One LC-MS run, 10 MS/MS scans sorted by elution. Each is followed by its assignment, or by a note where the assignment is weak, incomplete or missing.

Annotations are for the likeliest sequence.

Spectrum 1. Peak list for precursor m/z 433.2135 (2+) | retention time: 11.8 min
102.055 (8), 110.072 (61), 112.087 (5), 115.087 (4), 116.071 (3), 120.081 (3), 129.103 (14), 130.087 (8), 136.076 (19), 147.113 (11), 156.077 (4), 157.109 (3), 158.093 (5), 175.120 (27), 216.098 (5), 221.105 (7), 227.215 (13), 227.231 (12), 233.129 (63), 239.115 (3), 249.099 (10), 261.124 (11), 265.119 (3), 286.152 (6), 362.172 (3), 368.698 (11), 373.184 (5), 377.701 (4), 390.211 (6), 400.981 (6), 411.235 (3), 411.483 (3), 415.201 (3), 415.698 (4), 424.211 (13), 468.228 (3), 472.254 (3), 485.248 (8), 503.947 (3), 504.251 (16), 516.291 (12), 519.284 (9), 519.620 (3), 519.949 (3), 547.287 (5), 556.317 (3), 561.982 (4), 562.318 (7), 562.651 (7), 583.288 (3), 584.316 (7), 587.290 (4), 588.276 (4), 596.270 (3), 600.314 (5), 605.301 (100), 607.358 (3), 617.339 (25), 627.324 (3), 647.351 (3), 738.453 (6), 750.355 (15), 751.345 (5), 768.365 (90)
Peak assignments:
175.120  y1
390.211  y3
504.251  y4
605.301  y5
768.365  y6
261.124  b2
362.172  b3
157.109  y1-H2O
158.093  y1-NH3
286.152  y2-NH3
373.184  y3-NH3
587.290  y5-H2O
588.276  y5-NH3
750.355  y6-H2O
751.345  y6-NH3
233.129  a2
424.211  prec-H2O 2+
216.098  int. TN
265.119  int. YT
112.087  imm(R-NH3)
136.076  imm(Y)
Best hit: PYTNSQR
P(correct): 99%

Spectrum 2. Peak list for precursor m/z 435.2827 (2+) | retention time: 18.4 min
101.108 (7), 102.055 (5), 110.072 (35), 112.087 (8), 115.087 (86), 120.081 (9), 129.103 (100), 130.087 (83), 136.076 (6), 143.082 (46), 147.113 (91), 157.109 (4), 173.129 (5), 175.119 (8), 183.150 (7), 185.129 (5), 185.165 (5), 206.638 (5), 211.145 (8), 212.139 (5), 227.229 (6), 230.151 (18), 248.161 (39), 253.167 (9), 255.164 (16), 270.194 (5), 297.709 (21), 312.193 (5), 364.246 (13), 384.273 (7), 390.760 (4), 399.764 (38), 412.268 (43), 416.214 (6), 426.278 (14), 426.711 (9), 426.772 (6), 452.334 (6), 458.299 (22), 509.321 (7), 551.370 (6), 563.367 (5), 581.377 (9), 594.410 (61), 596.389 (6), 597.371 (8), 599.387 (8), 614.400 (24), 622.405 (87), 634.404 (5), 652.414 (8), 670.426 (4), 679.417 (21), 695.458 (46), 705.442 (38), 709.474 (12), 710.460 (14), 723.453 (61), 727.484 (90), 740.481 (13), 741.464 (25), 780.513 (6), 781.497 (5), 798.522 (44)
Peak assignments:
147.113  y1
248.161  y2
458.299  y4
614.400  y5
727.484  y6
364.246  y6 2+
798.522  y7
399.764  y7 2+
143.082  b2
412.268  b4
206.638  b4 2+
509.321  b5
255.164  b5 2+
622.405  b6
723.453  b7
129.103  y1-H2O
130.087  y1-NH3
230.151  y2-H2O
596.389  y5-H2O
597.371  y5-NH3
709.474  y6-H2O
710.460  y6-NH3
780.513  y7-H2O
781.497  y7-NH3
390.760  y7-H2O 2+
705.442  b7-H2O
115.087  a2
384.273  a4
594.410  a6
695.458  a7
426.278  prec-H2O 2+
426.772  prec-NH3 2+
183.150  int. PL-CO
185.129  int. AL
211.145  int. PL
270.194  int. LR
312.193  int. PLT
101.108  imm(K)
112.087  imm(R-NH3)
Best hit: AALRPLTK
P(correct): 99%

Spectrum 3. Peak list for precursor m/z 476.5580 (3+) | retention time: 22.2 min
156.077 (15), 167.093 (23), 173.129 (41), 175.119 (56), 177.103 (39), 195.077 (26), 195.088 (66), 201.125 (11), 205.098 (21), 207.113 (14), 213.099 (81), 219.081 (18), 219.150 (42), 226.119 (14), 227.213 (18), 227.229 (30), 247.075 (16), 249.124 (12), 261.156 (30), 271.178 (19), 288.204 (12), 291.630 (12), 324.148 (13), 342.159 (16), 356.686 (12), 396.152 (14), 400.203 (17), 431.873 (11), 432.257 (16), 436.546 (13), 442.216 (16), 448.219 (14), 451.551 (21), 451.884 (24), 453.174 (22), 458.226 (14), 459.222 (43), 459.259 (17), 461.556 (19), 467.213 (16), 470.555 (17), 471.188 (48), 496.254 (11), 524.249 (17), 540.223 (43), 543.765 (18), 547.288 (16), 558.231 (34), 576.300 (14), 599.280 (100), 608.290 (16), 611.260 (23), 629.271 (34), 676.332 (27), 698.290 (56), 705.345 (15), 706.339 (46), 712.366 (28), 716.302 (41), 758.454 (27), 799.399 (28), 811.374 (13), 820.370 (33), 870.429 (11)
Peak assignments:
213.099  y2
471.188  y4
599.280  y5
712.366  y6
356.686  y6 2+
799.399  y7
400.203  y7 2+
870.429  y8
195.088  b2
342.159  b3
558.231  b5
629.271  b6
716.302  b7
543.765  b10 2+
608.290  b11 2+
453.174  y4-H2O
291.630  y5-NH3 2+
324.148  b3-H2O
540.223  b5-H2O
611.260  b6-H2O
698.290  b7-H2O
811.374  b8-H2O
167.093  a2
470.555  prec-H2O 3+
173.129  int. SI-CO
177.103  int. GF-CO
201.125  int. SI
205.098  int. GF
396.152  int. EEH
524.249  int. KEEH
Best hit: HGFESASIKEEHG
P(correct): 99%

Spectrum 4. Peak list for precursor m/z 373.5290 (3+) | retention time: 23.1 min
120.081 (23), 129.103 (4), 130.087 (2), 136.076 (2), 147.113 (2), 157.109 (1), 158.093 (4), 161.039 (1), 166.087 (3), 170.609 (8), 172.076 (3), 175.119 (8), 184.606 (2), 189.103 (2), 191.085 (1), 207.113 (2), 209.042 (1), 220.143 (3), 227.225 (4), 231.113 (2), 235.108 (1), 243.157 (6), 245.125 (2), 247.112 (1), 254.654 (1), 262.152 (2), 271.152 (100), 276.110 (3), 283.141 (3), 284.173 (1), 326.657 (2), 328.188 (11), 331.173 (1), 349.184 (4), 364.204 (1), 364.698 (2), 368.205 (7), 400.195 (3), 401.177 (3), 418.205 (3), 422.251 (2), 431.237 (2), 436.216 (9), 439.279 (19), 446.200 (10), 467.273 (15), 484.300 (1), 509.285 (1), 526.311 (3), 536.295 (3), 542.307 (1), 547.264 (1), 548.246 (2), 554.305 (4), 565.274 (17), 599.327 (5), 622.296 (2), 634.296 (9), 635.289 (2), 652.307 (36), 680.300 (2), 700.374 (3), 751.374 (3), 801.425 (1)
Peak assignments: none made
Best hit: no reliable match

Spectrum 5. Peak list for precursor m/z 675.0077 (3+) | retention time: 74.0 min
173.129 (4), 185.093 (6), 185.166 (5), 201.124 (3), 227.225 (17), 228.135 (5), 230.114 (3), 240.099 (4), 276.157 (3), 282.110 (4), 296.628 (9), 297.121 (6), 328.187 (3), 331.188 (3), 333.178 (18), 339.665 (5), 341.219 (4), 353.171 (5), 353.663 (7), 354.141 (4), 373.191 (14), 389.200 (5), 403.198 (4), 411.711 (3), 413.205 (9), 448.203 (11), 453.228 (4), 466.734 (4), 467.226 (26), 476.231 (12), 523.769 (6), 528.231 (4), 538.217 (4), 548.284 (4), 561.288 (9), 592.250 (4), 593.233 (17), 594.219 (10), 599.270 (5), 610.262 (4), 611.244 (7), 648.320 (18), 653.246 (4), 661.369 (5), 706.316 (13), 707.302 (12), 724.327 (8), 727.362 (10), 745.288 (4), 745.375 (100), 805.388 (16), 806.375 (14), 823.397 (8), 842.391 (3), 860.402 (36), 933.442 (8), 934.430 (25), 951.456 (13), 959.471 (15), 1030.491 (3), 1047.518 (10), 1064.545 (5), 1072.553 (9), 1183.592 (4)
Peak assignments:
276.157  y2
333.178  y3
448.203  y4
561.288  y5
648.320  y6
745.375  y7
373.191  y7 2+
860.402  y8
959.471  y9
1072.553  y10
611.244  b5
724.327  b6
823.397  b7
951.456  b8
476.231  b8 2+
1064.545  b9
727.362  y7-H2O
842.391  y8-H2O
1183.592  y11-NH3
240.099  b2-H2O
593.233  b5-H2O
594.219  b5-NH3
297.121  b5-H2O 2+
706.316  b6-H2O
707.302  b6-NH3
353.663  b6-H2O 2+
805.388  b7-H2O
806.375  b7-NH3
403.198  b7-H2O 2+
933.442  b8-H2O
934.430  b8-NH3
467.226  b8-H2O 2+
1047.518  b9-NH3
523.769  b9-H2O 2+
230.114  a2
173.129  int. SL-CO
185.093  int. PS
201.124  int. SL
228.135  int. VQ
328.187  int. LVD
341.219  int. IVQ
354.141  int. DTH
413.205  int. DPSL
599.270  int. PSLDGE
Best hit: QQ[Deamidated]DTHIVQLVDPSLDGEK
P(correct): 75%
Competing matches: anything else, probability 25%

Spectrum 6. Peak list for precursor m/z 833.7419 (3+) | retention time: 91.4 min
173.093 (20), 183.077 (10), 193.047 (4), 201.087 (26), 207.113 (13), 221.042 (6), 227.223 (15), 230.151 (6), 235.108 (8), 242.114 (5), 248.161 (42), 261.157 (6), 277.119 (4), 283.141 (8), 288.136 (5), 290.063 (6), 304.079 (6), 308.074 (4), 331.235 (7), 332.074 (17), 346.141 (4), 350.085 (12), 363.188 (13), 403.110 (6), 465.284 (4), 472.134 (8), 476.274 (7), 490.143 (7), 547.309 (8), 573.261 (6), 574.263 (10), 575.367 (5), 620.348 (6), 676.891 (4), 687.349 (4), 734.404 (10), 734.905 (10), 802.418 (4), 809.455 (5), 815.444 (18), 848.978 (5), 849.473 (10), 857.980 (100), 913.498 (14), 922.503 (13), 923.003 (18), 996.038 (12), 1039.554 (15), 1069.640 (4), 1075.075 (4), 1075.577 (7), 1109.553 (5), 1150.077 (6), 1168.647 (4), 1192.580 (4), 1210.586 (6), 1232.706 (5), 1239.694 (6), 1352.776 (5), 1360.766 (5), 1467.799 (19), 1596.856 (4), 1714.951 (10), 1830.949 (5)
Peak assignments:
248.161  y2
363.188  y3
476.274  y4
547.309  y5
1069.640  y10
1232.706  y11
1360.766  y12
809.455  y15 2+
1714.951  y16
857.980  y16 2+
922.503  y17 2+
996.038  y18 2+
1039.554  y19 2+
1075.075  y20 2+
201.087  b2
350.085  b3
230.151  y2-H2O
848.978  y16-H2O 2+
849.473  y16-NH3 2+
913.498  y17-H2O 2+
183.077  b2-H2O
332.074  b3-H2O
403.110  b4-H2O
490.143  b5-H2O
173.093  a2
193.047  int. AC[+45.9877]-CO
207.113  int. SF-CO
221.042  int. AC[+45.9877]
235.108  int. SF
242.114  int. PGS
277.119  int. FE
290.063  int. C[+45.9877]AS-H2O
308.074  int. C[+45.9877]AS
923.003  y17 2+ isotope
1075.577  y20 2+ isotope
Best hit: EAC[+45.9877]ASFEPGSIQYRPVGIALDTK as its M+1 isotope
P(correct): 90%

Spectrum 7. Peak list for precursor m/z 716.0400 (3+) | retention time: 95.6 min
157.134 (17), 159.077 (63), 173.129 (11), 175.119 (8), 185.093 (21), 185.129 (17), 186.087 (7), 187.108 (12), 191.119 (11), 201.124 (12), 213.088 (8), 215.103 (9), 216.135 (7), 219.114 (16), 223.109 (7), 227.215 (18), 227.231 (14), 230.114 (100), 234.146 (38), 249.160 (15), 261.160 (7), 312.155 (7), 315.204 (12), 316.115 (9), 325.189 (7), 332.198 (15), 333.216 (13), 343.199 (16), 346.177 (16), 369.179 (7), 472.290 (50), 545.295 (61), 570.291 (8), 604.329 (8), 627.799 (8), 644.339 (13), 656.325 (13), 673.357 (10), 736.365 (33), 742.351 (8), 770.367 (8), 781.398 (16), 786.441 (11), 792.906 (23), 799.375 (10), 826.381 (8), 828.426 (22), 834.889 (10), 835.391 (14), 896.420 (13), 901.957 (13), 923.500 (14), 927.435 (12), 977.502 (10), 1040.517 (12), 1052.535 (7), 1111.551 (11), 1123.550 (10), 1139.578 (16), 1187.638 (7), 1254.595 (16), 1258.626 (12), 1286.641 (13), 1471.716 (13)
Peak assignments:
234.146  y2
333.216  y3
545.295  y5
673.357  y6
786.441  y7
923.500  y8
1052.535  y9
1139.578  y10
570.291  y10 2+
1286.641  y11
1471.716  y13
736.365  y13 2+
792.906  y14 2+
828.426  y15 2+
901.957  y16 2+
159.077  b2
230.114  b3
343.199  b4
216.135  y2-H2O
315.204  y3-H2O
656.325  y6-NH3
325.189  b4-H2O
157.134  int. AL-CO
185.093  int. PD-CO
185.129  int. AL
186.087  int. GQ
187.108  int. VS
191.119  int. FA-CO
213.088  int. PD
215.103  int. DV
219.114  int. FA
261.160  int. LF
312.155  int. PDV
332.198  int. ALF
Best hit: SAALFALGQFSEHLQPDVSK as its M+1 isotope
P(correct): 99%

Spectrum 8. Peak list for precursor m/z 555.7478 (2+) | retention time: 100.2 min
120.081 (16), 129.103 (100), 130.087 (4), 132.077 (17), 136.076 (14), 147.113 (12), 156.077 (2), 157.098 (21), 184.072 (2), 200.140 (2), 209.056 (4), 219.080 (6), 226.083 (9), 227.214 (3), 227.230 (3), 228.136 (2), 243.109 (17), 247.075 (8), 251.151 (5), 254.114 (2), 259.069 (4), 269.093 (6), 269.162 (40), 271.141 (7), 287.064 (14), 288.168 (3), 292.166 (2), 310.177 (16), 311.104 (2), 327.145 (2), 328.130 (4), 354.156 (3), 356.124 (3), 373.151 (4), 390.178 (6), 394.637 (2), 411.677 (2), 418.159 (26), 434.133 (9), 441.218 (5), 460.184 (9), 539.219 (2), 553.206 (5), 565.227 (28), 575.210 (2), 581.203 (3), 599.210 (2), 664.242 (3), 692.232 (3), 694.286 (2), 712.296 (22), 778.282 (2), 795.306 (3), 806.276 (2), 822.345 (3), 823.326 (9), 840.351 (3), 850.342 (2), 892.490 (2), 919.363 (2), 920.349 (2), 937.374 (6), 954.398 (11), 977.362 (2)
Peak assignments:
269.162  y2
418.159  y3
565.227  y4
712.296  y5
840.351  y6
954.398  y7
157.098  b2
271.141  b3
251.151  y2-H2O
823.326  y6-NH3
937.374  y7-NH3
254.114  b3-NH3
129.103  a2
243.109  int. NQ
259.069  int. C[+45.9877]H-CO
287.064  int. C[+45.9877]H
390.178  int. NQF
434.133  int. FC[+45.9877]H
581.203  int. FFC[+45.9877]H
120.081  imm(F)
Best hit: GVNQFFC[+45.9877]HL
P(correct): 90%

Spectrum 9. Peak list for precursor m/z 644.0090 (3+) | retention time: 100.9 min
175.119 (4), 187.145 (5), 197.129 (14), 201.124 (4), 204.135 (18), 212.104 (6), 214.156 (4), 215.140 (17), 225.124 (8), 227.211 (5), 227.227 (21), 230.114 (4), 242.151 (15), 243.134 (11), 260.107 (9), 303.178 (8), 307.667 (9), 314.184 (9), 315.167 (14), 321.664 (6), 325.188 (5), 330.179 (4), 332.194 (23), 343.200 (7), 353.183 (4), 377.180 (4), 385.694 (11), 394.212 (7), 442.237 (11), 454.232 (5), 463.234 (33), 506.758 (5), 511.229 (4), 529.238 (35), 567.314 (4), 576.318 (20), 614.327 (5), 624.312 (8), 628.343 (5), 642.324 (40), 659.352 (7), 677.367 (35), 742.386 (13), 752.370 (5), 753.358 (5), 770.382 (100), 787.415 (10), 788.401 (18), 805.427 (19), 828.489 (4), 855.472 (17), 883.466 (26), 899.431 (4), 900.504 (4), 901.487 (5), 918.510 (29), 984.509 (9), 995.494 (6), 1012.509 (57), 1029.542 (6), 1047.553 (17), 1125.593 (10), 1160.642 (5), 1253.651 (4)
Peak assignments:
204.135  y2
332.194  y3
463.234  y4
576.318  y5
677.367  y6
805.427  y7
918.510  y8
1047.553  y9
1160.642  y10
529.238  b4
642.324  b5
321.664  b5 2+
770.382  b6
385.694  b6 2+
883.466  b7
442.237  b7 2+
1012.509  b8
506.758  b8 2+
1125.593  b9
1253.651  b10
314.184  y3-H2O
315.167  y3-NH3
659.352  y6-H2O
330.179  y6-H2O 2+
787.415  y7-H2O
788.401  y7-NH3
394.212  y7-H2O 2+
900.504  y8-H2O
901.487  y8-NH3
1029.542  y9-H2O
511.229  b4-H2O
624.312  b5-H2O
752.370  b6-H2O
753.358  b6-NH3
377.180  b6-NH3 2+
614.327  a5
742.386  a6
855.472  a7
984.509  a8
187.145  int. TL-CO
197.129  int. TL-H2O
212.104  int. QT-H2O
214.156  int. LQ-CO
215.140  int. TL
225.124  int. EL-H2O
230.114  int. QT
242.151  int. LQ
243.134  int. EL
260.107  int. MQ
325.188  int. LQT-H2O
343.200  int. LQT
Best hit: ERNELQIELQTLMQGK
P(correct): 99%

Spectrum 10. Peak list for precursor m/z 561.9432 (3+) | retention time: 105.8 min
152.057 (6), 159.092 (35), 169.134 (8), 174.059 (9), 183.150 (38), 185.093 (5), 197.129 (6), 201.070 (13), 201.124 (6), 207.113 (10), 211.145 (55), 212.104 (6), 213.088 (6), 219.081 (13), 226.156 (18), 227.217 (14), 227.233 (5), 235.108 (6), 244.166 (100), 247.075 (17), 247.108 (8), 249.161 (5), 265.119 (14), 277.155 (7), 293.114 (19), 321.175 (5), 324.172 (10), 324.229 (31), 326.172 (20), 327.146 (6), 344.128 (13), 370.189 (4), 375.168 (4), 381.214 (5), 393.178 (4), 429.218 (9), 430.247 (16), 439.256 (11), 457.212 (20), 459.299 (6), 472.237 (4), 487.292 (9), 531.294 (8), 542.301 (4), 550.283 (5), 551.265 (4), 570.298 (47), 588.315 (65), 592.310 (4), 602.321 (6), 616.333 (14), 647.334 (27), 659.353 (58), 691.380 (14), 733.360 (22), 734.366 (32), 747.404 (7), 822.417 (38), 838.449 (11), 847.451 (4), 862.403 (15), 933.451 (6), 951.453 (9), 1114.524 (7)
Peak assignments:
244.166  y2
430.247  y3
531.294  y4
588.315  y5
659.353  y6
822.417  y7
951.453  y8
1114.524  y9
247.075  b2
344.128  b3
457.212  b4
570.298  b5
733.360  b6
862.403  b7
226.156  y2-H2O
207.113  y3-NH3 2+
321.175  y6-H2O 2+
933.451  y8-H2O
219.081  a2
429.218  a4
542.301  a5
183.150  int. PL-CO
185.093  int. DP-CO
211.145  int. PL
213.088  int. DP
235.108  int. YA
249.161  int. LY-CO
265.119  int. YE-CO
277.155  int. LY
293.114  int. YE
324.229  int. PLL
326.172  int. DPL
393.178  int. YAGT
439.256  int. DPLL
487.292  int. PLLY
616.333  int. PLLYE
159.092  imm(W)
Best hit: MDPLLYEYAGTWPK
P(correct): 99%

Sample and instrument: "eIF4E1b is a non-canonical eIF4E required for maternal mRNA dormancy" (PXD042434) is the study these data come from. The analysed material came from Danio rerio. Proteolysis: trypsin. Tandem mass spectra were obtained by HCD.